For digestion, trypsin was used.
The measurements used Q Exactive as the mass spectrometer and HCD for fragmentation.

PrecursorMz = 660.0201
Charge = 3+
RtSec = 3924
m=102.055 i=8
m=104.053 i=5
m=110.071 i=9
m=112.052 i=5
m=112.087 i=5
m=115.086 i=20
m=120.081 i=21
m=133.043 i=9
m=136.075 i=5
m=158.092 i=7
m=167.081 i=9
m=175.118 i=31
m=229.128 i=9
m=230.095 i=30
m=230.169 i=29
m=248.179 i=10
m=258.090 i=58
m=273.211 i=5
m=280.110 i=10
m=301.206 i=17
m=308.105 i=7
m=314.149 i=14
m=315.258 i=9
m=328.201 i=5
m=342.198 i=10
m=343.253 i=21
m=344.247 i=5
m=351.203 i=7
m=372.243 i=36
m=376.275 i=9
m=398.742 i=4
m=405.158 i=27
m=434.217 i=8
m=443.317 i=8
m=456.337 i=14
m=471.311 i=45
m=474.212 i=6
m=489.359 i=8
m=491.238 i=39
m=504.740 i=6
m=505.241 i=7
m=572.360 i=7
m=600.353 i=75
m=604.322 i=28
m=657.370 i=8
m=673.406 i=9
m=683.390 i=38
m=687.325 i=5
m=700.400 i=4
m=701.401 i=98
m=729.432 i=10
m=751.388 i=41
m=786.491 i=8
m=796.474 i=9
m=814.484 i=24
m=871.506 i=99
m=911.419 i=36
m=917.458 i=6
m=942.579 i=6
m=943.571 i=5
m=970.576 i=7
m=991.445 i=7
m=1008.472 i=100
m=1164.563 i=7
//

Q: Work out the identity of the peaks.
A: imm E at 102.055; imm M at 104.053; imm R-NH3 at 112.087; imm F at 120.081; imm C(cam) at 133.043; y1-NH3 at 158.092; y1 at 175.118; y2-NH3 at 229.128; internal-PC[Carbamidomethyl]-CO at 230.095; whole tag at 230.169; internal-PC[Carbamidomethyl] at 258.090; a1 at 273.211; internal-C[Carbamidomethyl]F-CO at 280.110; b1 at 301.206; internal-C[Carbamidomethyl]F at 308.105; a2 at 344.247; b2 at 372.243; internal-PC[Carbamidomethyl]F at 405.158; y4 at 434.217; a3 at 443.317; b3 at 471.311; y5-NH3 at 474.212; y5 at 491.238; y9^2 at 504.740; y9^2 M+1 at 505.241; a4 at 572.360; b4 at 600.353; y6 at 604.322; a5 at 673.406; b5-H2O at 683.390; b5 at 701.401; y7 at 751.388; a6 at 786.491; b6-H2O at 796.474; b6 at 814.484; b7 at 871.506; y8 at 911.419; a8 at 942.579; b8 at 970.576; y9-NH3 at 991.445; y9 at 1008.472; y11 at 1164.563

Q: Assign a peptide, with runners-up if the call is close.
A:
- [TMT6plex]-AAVETLGVPC[Carbamidomethyl]FLGGMAR, probability 0.99

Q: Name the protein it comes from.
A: 2-hydroxyacyl-CoA lyase 2 (ILVBL, A1L0T0), residues 306 to 322.

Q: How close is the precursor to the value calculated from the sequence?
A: From the calculated m/z, 660.0199, an error of +0.3 ppm follows.

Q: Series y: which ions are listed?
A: y1, y4, y5, y6, y7, y8, y9 and y11.

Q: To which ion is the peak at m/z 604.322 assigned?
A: Peak at m/z 604.322, assigned y6: the last 6 residues (LGGMAR), charge 1+.